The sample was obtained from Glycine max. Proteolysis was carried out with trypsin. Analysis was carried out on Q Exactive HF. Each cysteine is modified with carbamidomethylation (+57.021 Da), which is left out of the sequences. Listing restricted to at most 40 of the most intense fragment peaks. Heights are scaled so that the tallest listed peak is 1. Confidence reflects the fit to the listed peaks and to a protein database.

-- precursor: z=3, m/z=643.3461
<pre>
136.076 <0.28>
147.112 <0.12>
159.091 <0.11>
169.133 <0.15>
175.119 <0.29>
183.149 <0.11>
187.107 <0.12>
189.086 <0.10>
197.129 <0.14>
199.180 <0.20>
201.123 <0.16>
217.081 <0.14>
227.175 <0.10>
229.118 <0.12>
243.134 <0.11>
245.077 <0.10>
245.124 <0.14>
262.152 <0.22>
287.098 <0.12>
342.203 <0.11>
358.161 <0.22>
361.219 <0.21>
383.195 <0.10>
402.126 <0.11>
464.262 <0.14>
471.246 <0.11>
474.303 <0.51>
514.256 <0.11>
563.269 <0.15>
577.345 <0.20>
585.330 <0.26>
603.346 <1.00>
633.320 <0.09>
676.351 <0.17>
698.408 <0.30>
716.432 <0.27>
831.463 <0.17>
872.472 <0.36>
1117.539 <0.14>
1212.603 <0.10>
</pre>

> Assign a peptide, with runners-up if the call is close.
#1 VKDELILDGNDIELVSR - 0.90

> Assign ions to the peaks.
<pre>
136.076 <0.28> ?
147.112 <0.12> ?
159.091 <0.11> ?
169.133 <0.15> ?
175.119 <0.29> y1
183.149 <0.11> ?
187.107 <0.12> int(VS)
189.086 <0.10> ?
197.129 <0.14> ?
199.180 <0.20> ?
201.123 <0.16> int(LD-CO)
217.081 <0.14> int(DE-CO)
227.175 <0.10> ?
229.118 <0.12> int(LD)
243.134 <0.11> int(EL)
245.077 <0.10> int(DE)
245.124 <0.14> y2-NH3
262.152 <0.22> y2
287.098 <0.12> int(DGN)
342.203 <0.11> ?
358.161 <0.22> int(DEL)
361.219 <0.21> y3
383.195 <0.10> ?
402.126 <0.11> int(DGND)
464.262 <0.14> ?
471.246 <0.11> int(DELI)
474.303 <0.51> y4
514.256 <0.11> ?
563.269 <0.15> ?
577.345 <0.20> ?
585.330 <0.26> b5
603.346 <1.00> y5
633.320 <0.09> ?
676.351 <0.17> ?
698.408 <0.30> b6
716.432 <0.27> y6
831.463 <0.17> y7
872.472 <0.36> ?
1117.539 <0.14> y10
1212.603 <0.10> b11
</pre>
Likely co-fragmented peptide: ILDATVSENLPVLATDEK, charge 3, m/z 643.35; its peaks: 147.11 is y1, 227.18 is b2, 342.20 is b3, 563.27 is y5, 676.35 is y6, 872.47 is y8